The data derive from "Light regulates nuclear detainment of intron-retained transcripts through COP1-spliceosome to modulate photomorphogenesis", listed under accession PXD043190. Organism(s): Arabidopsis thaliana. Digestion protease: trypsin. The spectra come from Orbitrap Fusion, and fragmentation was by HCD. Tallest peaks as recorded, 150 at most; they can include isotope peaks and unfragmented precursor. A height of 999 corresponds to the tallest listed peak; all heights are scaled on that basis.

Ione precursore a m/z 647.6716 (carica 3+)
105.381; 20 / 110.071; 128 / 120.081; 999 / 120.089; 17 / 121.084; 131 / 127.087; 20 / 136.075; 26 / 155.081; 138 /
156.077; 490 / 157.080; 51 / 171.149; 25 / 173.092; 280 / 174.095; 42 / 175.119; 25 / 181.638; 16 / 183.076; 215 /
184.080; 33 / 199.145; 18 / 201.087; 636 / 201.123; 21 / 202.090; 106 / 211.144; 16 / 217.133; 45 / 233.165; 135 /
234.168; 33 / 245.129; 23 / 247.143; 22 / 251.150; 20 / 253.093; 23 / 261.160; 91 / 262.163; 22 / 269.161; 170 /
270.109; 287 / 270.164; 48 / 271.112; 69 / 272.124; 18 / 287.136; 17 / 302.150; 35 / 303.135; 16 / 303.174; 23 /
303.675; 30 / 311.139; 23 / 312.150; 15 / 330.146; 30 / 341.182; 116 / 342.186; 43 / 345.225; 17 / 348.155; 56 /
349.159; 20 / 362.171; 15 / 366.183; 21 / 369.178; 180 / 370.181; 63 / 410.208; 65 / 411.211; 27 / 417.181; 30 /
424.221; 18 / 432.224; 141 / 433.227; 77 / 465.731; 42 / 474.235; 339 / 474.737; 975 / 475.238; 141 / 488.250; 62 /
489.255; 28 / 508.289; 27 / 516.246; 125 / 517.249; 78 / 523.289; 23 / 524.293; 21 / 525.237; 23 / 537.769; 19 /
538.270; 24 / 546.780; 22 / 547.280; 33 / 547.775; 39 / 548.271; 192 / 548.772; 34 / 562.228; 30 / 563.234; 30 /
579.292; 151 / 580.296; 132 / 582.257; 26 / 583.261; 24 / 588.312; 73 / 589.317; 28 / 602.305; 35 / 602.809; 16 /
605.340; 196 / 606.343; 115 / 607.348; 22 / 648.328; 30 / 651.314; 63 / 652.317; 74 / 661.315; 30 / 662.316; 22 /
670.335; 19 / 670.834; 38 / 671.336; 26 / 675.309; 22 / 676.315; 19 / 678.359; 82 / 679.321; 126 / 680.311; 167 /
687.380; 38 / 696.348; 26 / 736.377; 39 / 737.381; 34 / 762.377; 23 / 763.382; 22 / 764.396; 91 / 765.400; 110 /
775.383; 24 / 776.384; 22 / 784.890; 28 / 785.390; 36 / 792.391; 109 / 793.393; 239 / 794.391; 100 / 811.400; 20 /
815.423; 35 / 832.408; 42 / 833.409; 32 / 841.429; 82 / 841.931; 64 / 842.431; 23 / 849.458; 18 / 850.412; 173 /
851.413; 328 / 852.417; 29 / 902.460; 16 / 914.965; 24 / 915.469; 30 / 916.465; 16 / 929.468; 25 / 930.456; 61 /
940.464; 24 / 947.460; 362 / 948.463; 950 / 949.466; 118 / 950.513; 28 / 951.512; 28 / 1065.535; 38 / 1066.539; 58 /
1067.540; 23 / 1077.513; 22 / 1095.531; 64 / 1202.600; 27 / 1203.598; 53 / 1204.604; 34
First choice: LFILDHHDTLMPYLGR
Confidence in the match: near certain
Mods: none; Calculated monoisotopic mass: 1939.9978 Da; Explained intensity: 18%; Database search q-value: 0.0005
What each peak is:
110.071,imm(H)
120.081,imm(F)
121.084,imm(F) isotope
136.075,imm(Y)
175.119,y1
233.165,a2
234.168,a2 isotope
261.160,b2
262.163,b2 isotope
303.174,y5^2
345.225,y3
508.289,y4
537.769,b9-H2O^2
538.270,b9-H2O^2 isotope
546.780,b9^2
588.312,y5-NH3
589.317,y5-NH3 isotope
605.340,y5
606.343,y5 isotope
607.348,y5 2nd isotope
670.335,y11^2
736.377,y6
737.381,y6 isotope
775.383,y13-H2O^2
849.458,y7
950.513,y8
951.512,y8 isotope
1065.535,y9
1202.600,y10